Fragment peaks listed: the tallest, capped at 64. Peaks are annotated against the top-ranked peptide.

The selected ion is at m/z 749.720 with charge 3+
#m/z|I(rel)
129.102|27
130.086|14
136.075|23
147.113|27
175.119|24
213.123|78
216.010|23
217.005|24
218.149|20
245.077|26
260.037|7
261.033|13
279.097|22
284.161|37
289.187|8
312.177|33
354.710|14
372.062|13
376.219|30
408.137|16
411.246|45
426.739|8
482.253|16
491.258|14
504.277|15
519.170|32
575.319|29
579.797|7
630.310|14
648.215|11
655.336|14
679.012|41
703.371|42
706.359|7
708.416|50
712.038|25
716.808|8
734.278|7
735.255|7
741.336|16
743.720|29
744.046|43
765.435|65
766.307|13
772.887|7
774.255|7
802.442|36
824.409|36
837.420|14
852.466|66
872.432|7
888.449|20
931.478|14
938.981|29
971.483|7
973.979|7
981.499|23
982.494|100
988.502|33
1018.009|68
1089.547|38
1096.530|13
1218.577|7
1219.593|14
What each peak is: [(147.113, "y1"), (218.149, "y2"), (289.187, "y3"), (376.219, "y4"), (504.277, "y5"), (575.319, "y6"), (703.371, "y7"), (802.442, "y8"), (931.478, "y9"), (988.502, "y10"), (1089.547, "y11"), (1218.577, "y12"), (824.409, "y15^2"), (888.449, "y16^2"), (938.981, "y17^2"), (982.494, "y18^2"), (1018.009, "y19^2"), (679.012, "y19^3"), (213.123, "b2"), (284.161, "b3"), (579.797, "b10^2"), (630.310, "b11^2"), (772.887, "b14^2"), (872.432, "b16^2"), (129.102, "y1-H2O"), (130.086, "y1-NH3"), (971.483, "y10-NH3"), (973.979, "y18-NH3^2"), (743.720, "prec-H2O^3"), (744.046, "prec-NH3^3")]
Best hit: (ac)-AVASTKSRWETGEVQAQSAAK (confident)
Modified residues: acetylation on the N-terminus; Cleavages seen: 17 of 20; Protein: Lymphocyte-specific protein 1 (LSP1, P33241); Organism: Homo sapiens; Precursor neutral mass: 2246.138 Da; Order not shown by the fragments: A1-V2, S7-W9

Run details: Material from Homo sapiens was analysed. Acquired with HCD fragmentation.